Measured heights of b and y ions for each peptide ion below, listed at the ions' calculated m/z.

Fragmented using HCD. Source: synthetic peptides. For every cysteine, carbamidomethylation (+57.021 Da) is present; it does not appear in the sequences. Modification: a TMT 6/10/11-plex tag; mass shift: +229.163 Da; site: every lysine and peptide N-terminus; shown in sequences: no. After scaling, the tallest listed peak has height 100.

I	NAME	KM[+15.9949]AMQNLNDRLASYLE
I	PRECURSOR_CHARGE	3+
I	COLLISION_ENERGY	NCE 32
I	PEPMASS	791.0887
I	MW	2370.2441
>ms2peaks
148.0604|88 "y1"
261.1445|100 "y2"
294.2177|12 "b1²⁺"
367.7354|12 "b2²⁺"
403.2539|25 "b3²⁺"
468.7742|38 "b4²⁺"
532.8035|38 "b5²⁺"
587.4281|38 "b1"
589.8250|50 "b6²⁺"
646.3669|38 "b7²⁺"
703.3884|25 "b8²⁺"
734.4635|12 "b2"
760.9019|50 "b9²⁺"
851.4622|88 "y7"
966.4891|12 "y8"
974.5291|25 "b13²⁺"
1056.0608|38 "b14²⁺"
1193.6161|12 "y10"
1307.6591|38 "y11"
//

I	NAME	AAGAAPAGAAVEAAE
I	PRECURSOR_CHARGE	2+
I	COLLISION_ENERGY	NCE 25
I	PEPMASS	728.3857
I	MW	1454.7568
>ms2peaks
148.0604|20 "y1"
219.0975|25 "y2"
290.1347|20 "y3"
419.1772|25 "y4"
500.3030|15 "b4"
518.2457|10 "y5"
571.3401|100 "b5"
739.4300|20 "b7"
796.4515|10 "b8"
867.4886|45 "b9"
885.4312|10 "y10"
938.5257|70 "b10"
1037.5941|35 "b11"
1166.6367|15 "b12"
//

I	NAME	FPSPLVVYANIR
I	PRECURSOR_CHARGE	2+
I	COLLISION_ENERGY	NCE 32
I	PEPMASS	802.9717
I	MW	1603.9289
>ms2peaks
175.1190|11 "y1"
288.2030|2 "y2"
377.2386|98 "b1"
402.2459|1 "y3"
473.2831|3 "y4"
474.2914|3 "b2"
522.8137|3 "y9²⁺"
561.3234|10 "b3"
614.8561|2 "y11²⁺"
636.3464|4 "y5"
735.4148|7 "y6"
771.4603|11 "b5"
834.4832|5 "y7"
870.5287|11 "b6"
947.5673|2 "y8"
969.5970|9 "b7"
1044.6200|14 "y9"
1131.6521|6 "y10"
1132.6604|7 "b8"
1203.6975|2 "b9"
1228.7048|100 "y11"
1317.7405|4 "b10"
1430.8245|3 "b11"
//